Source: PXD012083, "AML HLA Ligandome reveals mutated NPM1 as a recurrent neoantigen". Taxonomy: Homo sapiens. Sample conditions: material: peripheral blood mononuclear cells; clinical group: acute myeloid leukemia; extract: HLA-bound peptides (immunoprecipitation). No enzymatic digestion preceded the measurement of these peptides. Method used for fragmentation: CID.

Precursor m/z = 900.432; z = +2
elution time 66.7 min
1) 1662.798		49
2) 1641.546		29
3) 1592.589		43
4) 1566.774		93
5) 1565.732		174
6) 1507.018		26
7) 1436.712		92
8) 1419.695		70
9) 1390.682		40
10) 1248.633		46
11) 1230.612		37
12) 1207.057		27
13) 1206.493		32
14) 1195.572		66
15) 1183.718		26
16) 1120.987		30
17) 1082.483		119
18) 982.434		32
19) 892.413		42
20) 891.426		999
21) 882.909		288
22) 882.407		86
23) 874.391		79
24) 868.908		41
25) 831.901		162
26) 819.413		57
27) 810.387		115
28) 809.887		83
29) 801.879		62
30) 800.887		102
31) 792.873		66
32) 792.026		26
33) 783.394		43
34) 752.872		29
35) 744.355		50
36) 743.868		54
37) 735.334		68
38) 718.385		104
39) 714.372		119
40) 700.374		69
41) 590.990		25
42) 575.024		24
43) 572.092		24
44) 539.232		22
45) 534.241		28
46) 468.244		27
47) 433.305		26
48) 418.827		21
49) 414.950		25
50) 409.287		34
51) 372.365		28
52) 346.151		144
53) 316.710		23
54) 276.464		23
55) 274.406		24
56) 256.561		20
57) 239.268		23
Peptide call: HPEQLITGKEDAANNY
How sure: high, 99%
Next best: none found
Mods: none; Elemental formula: C77H118N22O28; Intensity explained: 61%; Backbone bonds with an ion: 9 of 15; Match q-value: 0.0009; Precursor neutral mass: 1798.849 Da; Order not fixed by the main ion series: Q4-L5, T7-D11
Assignments:
891.426 prec-H2O++
1565.732 y14
831.901 y15++
346.151 b3-H2O
1082.483 y10
810.387 b15++ isotope
718.385 b6
800.887 b15-H2O++
1436.712 y13
809.887 b15++
1419.695 y13-NH3
700.374 b6-H2O
1195.572 y11
743.868 b14-H2O++
744.355 b14-NH3++
1662.798 y15
1248.633 b11
1390.682 b13
1230.612 b11-H2O
752.872 b14++
468.244 internal-PEQL